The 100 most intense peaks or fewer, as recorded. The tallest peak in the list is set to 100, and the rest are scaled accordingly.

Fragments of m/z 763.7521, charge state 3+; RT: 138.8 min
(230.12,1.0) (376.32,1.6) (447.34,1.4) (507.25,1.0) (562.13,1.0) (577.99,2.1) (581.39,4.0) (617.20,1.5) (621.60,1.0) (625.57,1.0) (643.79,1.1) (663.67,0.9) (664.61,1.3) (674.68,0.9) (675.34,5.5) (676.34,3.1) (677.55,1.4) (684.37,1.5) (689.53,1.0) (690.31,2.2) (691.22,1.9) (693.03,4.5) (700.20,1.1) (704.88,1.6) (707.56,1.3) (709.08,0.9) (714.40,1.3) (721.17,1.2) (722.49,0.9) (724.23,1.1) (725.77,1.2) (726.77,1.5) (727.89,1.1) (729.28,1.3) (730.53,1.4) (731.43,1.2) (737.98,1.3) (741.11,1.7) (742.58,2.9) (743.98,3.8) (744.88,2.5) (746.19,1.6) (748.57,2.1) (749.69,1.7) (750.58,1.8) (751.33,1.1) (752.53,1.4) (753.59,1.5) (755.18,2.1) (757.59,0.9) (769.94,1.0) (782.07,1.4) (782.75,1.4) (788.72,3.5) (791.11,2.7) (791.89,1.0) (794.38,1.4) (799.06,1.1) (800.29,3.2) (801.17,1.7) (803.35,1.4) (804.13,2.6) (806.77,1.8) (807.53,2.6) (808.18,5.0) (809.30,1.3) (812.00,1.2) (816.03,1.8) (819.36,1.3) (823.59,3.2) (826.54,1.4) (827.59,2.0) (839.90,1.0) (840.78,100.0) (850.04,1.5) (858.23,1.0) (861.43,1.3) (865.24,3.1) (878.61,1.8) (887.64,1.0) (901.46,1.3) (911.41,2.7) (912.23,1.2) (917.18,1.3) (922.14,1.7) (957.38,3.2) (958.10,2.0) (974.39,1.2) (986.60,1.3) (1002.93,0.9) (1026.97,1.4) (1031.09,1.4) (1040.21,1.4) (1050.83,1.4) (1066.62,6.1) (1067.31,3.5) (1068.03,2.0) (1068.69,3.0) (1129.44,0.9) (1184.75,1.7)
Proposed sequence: unassigned
Observed mass: 2288.234 Da

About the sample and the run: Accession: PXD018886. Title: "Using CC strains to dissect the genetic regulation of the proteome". Sample origin: Mus musculus. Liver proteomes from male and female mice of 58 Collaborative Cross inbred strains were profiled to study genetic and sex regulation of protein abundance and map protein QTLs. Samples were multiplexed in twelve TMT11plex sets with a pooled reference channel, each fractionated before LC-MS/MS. Conditions of this sample: material: liver; strain: Collaborative Cross inbred strains (mixed); mixed: 10 Collaborative Cross mice of both sexes plus pooled reference channel. Proteins were proteolysed with trypsin. Acquisition details: instrument Orbitrap Fusion Lumos, fragmentation CID. Low-resolution MS/MS; allow 0.5 m/z on fragment masses.